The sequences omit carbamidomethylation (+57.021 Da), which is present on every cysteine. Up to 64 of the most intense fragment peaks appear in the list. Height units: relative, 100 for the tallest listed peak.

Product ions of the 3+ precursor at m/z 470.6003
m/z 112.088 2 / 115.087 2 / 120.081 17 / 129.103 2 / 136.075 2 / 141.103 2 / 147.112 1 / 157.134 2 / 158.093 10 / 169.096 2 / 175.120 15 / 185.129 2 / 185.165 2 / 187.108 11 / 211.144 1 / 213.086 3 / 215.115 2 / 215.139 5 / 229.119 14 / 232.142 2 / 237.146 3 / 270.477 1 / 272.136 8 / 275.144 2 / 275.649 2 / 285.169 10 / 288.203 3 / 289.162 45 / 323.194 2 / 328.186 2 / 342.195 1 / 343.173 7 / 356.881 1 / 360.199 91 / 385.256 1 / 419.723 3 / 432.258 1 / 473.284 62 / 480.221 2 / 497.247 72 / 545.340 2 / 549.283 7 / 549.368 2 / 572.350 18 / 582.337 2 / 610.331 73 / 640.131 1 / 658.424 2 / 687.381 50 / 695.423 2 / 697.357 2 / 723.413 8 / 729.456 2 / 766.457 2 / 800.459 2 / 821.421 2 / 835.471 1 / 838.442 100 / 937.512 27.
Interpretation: RQPDIIDVLAGGR (99%)
Molecular formula: C60H104N20O19 | Precursor mass error: +0.3 ppm | Intensity explained: 88% | Observed mass: 1408.779 Da
Assignments: y1 (175.120), y2 (232.142), y3 (289.162), y4 (360.199), y5 (473.284), y5²⁺ (237.146), y6 (572.350), y7 (687.381), y8 (800.459), b2 (285.169), b4 (497.247), b5 (610.331), b6 (723.413), b7 (838.442), b7²⁺ (419.723), b8 (937.512), y1-NH3 (158.093), y2-NH3 (215.115), y3-NH3 (272.136), y4-NH3 (343.173), b4-NH3 (480.221), b7-NH3 (821.421), a5 (582.337), a6 (695.423), LA-CO internal (157.134), LA internal (185.129), PD internal (213.086), DI internal (229.119), IDV internal (328.186), immonium R-NH3 (112.088)

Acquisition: This one is from Verticillium dahliae JR2. Recorded for this sample: strain: JR2; material: mycelium; medium: simulated xylem medium; time: 2 days; extract: GFP pull-down eluate. Protease: trypsin. Instrument | Q Exactive HF. The peak lists were processed by MaxQuant, which moves fragments of known charge to their 1+ m/z.